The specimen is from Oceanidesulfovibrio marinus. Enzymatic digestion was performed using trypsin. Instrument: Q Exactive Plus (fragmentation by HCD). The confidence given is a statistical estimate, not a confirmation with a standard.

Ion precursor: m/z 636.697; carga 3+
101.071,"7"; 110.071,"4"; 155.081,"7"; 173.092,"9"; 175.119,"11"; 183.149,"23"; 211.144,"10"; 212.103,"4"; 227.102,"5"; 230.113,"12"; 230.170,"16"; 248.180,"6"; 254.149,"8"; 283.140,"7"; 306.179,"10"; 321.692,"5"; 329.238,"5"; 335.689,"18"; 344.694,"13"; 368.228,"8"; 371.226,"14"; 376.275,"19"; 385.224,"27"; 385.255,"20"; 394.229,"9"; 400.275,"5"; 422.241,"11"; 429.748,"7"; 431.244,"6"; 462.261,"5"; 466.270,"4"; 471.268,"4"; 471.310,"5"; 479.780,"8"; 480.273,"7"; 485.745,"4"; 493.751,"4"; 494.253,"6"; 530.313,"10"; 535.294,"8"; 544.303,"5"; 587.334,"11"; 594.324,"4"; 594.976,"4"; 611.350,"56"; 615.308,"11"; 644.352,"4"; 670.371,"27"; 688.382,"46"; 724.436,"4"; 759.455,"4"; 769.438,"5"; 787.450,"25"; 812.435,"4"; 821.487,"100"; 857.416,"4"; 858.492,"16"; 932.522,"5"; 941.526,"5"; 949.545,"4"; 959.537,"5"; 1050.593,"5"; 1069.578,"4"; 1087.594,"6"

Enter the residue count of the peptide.
16 amino acid residues.

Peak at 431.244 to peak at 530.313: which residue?
Subtraction gives 99.069, which matches the residue mass of valine (V) (99.068).

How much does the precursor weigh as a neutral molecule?
Applying (m/z − 1.00728) × 3 yields 1907.069 Da.

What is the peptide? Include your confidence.
  (tmt)-SNVGTVATQPIPEPIR 0.99

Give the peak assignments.
y1 175.12; y3 385.26; y5 611.35; y5^2 306.18; y6 724.44; y7 821.49; y8 949.55; y9 1050.59; b2 431.24; b3 530.31; b4 587.33; b5 688.38; b6 787.45; b7 858.49; b8 959.54; b9 1087.59; y3-17 368.23; y5-17 594.32; y8-17 932.52; y8-18^2 466.27; b5-18 670.37; b6-18 769.44; b8-18 941.53; b9-18 1069.58; a6 759.46; int. AT-18 155.08; int. AT 173.09; int. PI-28 183.15; int. PI 211.14; int. TQ-18 212.10; int. PE 227.10; int. TQ 230.11; imm. Q 101.07; intact tag 230.17

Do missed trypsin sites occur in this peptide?
None.

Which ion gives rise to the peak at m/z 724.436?
m/z 724.436 = y6; the last 6 residues (IPEPIR), charge 1+.

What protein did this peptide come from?
BMP family ABC transporter substrate-binding protein (E8L03_18100, A0ABX6NJ83), residues 155 to 170 (shared; other genes: 1).